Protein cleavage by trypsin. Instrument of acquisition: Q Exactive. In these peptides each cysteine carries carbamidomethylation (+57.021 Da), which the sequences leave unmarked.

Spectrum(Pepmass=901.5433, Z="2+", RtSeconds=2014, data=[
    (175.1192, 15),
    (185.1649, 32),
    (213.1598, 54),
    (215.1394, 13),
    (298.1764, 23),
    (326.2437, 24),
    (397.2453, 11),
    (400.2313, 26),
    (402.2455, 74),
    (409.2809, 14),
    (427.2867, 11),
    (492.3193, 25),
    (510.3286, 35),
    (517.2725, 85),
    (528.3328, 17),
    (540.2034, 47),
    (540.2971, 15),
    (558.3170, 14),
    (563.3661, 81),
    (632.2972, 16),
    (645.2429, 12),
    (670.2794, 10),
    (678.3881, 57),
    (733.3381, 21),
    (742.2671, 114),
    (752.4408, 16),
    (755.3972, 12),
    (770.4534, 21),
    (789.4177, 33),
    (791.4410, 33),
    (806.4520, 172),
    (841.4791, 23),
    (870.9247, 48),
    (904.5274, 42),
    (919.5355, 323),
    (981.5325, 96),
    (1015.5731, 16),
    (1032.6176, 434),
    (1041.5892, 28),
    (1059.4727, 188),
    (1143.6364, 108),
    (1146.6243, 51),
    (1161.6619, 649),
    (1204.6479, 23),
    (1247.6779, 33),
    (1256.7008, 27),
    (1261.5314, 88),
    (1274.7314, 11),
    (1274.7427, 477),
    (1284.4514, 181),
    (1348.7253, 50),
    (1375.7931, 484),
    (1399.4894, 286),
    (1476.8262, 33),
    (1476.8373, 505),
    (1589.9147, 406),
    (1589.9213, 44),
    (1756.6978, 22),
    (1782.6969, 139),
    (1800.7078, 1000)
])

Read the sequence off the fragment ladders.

The precursor has m/z 901.5433 and charge 2+, which gives a neutral mass of 1801.072 Da.

Start at 19.018 (water plus a proton) and follow the y series from the C-terminus:
y(n) 563.3661: +544.3483 = residues left unassigned
y(n) 678.3881: +115.0220 = D
y(n) 806.4520: +128.0639 = Q
y(n) 919.5355: +113.0835 = L/I
y(n) 1032.6176: +113.0821 = L/I
y(n) 1161.6619: +129.0443 = E
y(n) 1274.7427: +113.0808 = L/I
y(n) 1375.7931: +101.0504 = T
y(n) 1476.8373: +101.0442 = T
y(n) 1589.9213: +113.0840 = L/I
From the last y ion up to MH+: 212.16 = a mass that would fit L/I + V

b series from the N-terminal end, starting value H+ (1.007):
b2 213.1598: +212.1525 = a mass that would fit L/I + V
b3 326.2437: +113.0839 = L/I
b4 427.2867: +101.0430 = T
b5 528.3328: +101.0461 = T

Partial sequence: <212.1525>LTTLELLQD<544.3483>. Any L could be I.

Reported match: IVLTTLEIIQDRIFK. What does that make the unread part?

- IV: calculated 212.152, observed 212.1525
- RIFK: calculated 544.349, observed 544.3483
Whole peptide: calculated 1801.071 Da, measured 1801.072.

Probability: 0.99
Assigned peaks: 1161.6619 y9 | 1476.8373 y12 | 1375.7931 y11 | 1274.7427 y10 | 1032.6176 y8 | 919.5355 y7 | 806.4520 y6 | 1143.6364 y9-H2O | 563.3661 y4 | 678.3881 y5 | 213.1598 b2 | 1589.9213 y13 | 510.3286 b5-H2O | 789.4177 y6-NH3 | 185.1649 a2 | 326.2437 b3 | 528.3328 b5 | 409.2809 b4-H2O | 215.1394 LT internal | 427.2867 b4